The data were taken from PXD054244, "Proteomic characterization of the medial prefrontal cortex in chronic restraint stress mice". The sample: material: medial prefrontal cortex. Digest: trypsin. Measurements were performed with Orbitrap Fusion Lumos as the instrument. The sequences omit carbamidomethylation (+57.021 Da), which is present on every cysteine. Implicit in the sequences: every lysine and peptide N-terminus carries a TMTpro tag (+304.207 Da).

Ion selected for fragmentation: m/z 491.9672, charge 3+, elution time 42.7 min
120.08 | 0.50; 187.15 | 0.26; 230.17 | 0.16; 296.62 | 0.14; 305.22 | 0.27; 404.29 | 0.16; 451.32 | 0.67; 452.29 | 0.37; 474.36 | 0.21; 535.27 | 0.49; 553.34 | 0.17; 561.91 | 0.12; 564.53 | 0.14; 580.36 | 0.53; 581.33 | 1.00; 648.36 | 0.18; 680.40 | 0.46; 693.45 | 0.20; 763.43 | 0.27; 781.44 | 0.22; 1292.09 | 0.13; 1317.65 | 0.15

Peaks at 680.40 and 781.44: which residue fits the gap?
The residue matching the gap of 101.04 is threonine (T), residue mass 101.05.

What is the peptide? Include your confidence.
FEVTLEK
Reliability: 0.99

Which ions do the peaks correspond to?
581.33 [b2], 451.32 [y1], 580.36 [y2], 120.08 [immonium F], 680.40 [b3], 452.29 [b1], 305.22 [cleaved tag], 763.43 [b4-H2O], 781.44 [b4], 693.45 [y3], 553.34 [a2]

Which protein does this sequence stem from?
Vam6/Vps39-like protein (Vps39, Q8R5L3), residues 62 to 68 (shared; other genes: 1).